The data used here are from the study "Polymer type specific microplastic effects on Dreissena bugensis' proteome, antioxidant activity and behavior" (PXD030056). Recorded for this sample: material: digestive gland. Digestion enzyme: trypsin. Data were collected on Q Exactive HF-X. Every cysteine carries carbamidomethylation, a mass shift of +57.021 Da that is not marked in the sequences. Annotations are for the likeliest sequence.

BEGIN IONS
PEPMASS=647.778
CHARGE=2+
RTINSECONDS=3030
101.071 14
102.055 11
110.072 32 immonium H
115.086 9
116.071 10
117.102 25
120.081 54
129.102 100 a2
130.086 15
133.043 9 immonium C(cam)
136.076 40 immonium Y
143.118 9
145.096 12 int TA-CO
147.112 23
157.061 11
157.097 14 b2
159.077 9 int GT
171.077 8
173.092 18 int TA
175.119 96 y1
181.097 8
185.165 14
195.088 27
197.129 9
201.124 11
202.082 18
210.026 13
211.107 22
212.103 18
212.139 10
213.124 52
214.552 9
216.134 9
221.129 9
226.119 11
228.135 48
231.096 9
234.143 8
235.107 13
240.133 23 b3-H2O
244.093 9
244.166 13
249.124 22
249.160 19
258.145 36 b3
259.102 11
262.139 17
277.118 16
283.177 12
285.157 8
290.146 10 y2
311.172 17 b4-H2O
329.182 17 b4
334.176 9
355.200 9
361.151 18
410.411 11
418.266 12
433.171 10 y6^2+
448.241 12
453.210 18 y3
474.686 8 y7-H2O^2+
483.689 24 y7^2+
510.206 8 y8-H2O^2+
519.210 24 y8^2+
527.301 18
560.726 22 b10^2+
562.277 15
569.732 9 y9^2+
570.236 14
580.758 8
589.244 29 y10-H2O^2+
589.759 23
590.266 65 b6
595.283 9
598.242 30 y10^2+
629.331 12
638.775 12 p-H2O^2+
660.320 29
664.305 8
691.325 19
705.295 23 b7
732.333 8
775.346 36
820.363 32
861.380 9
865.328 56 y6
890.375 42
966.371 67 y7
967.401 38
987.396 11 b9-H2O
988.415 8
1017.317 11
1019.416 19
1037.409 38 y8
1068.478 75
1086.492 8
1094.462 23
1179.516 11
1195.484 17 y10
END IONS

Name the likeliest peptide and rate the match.
VGTATCDHYDR (near certain, 99%)

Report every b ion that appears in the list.
b2, b3, b4, b6, b7 and b10.

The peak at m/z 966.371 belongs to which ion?
The peak at m/z 966.371 is the ion y7, which here means the last 7 residues (TCDHYDR), charge 1+.

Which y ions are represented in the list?
y1, y2, y3, y6, y7, y8, y9 and y10.